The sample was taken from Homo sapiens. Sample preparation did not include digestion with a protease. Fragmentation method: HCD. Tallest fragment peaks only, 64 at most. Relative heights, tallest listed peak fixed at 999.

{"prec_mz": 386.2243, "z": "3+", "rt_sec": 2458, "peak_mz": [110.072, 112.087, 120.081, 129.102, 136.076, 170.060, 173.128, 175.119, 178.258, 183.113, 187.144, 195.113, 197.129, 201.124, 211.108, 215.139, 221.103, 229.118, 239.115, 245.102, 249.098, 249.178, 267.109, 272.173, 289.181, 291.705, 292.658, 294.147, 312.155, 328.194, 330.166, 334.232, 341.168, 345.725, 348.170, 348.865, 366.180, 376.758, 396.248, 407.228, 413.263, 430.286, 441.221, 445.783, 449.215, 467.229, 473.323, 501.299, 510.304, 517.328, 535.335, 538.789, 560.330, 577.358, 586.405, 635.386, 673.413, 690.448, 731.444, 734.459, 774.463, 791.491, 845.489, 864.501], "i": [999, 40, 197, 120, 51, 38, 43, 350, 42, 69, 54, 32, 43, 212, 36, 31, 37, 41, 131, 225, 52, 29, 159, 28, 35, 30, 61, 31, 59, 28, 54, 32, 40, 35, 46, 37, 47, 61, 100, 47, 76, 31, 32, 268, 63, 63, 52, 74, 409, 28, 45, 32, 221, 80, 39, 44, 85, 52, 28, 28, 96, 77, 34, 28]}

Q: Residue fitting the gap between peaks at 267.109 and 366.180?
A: That is a gap of 99.071, so it matches valine (V) (residue mass 99.068).

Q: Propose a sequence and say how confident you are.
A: HEVTIFVRR
Reliability: 99%

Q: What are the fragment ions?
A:
immonium H: 110.072
immonium R-17: 112.087
immonium F: 120.081
internal VT-28: 173.128
y1: 175.119
internal VT-18: 183.113
internal TI-28: 187.144
internal TI-18: 197.129
internal VT: 201.124
internal EV-18: 211.108
internal TI: 215.139
internal EV: 229.118
a2: 239.115
b2-18: 249.098
b2: 267.109
y4^2: 289.181
internal EVT-18: 312.155
internal EVT: 330.166
y5^2: 345.725
b3-18: 348.170
b3: 366.180
y6^2: 396.248
y3-17: 413.263
y3: 430.286
y7^2: 445.783
b4-18: 449.215
b4: 467.229
y8-18^2: 501.299
y8^2: 510.304
y4-17: 560.330
y4: 577.358
y5-17: 673.413
y5: 690.448
y6-17: 774.463
y6: 791.491

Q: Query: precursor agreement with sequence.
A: The calculated value is m/z 386.2244, and the resulting error is -0.2 ppm.

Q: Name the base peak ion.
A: The ion immonium H accounts for m/z 110.072: the immonium ion of histidine.